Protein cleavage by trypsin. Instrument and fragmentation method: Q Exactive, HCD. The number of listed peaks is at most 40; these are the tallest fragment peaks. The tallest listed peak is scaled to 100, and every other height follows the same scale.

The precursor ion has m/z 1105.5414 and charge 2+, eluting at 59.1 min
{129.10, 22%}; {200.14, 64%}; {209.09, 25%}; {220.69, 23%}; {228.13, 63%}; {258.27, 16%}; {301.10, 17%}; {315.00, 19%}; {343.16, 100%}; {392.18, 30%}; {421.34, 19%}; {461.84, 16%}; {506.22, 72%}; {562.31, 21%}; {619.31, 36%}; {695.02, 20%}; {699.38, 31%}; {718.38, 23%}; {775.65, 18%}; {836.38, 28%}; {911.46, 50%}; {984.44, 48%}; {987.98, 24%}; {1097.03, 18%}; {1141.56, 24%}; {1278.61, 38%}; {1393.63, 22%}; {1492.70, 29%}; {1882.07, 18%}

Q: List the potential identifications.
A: NIDYIVVDHTEPDHSGSIAK
ID confidence: very high, 99%
Runners-up: none close

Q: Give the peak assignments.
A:
- b3, 343.16
- b4, 506.22
- a2, 200.14
- b2, 228.13
- y9, 911.46
- y12, 1278.61
- b5, 619.31
- y7, 699.38
- int IDY, 392.18
- y14, 1492.70
- b6, 718.38
- y13, 1393.63
- y1-H2O, 129.10
- parent-NH3++, 1097.03

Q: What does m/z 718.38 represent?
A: mz=718.38; ion=b6; description=the first 6 residues (NIDYIV), charge 1+

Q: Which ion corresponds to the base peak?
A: The ion b3 gives the peak at m/z 343.16; it corresponds to the first 3 residues (NID), charge 1+.

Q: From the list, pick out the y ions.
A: y7, y9, y12, y13 and y14.

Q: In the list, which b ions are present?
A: b2, b3, b4, b5 and b6.